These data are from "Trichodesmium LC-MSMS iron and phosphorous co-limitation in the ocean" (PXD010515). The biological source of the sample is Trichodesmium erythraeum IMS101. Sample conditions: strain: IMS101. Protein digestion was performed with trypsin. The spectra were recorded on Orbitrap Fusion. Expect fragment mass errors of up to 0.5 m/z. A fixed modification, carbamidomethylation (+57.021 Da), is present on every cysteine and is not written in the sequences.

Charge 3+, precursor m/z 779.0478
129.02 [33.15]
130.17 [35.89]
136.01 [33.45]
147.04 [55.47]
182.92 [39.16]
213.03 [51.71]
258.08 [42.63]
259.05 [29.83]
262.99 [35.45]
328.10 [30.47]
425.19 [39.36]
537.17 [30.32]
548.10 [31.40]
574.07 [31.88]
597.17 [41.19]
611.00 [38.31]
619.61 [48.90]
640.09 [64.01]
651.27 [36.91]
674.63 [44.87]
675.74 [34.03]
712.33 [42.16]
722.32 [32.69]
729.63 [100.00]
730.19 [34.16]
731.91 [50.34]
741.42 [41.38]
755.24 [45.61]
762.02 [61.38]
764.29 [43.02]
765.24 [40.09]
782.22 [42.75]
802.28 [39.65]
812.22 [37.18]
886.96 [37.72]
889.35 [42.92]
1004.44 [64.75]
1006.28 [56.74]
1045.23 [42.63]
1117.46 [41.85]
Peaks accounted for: 129.02 = y1-18 | 136.01 = imm. Y | 147.04 = y1 | 597.17 = y9^2 | 651.27 = y5 | 764.29 = y6
Potential peptides:
1. LPDNCSLEDVQYHLYVIEK: tentative, 60%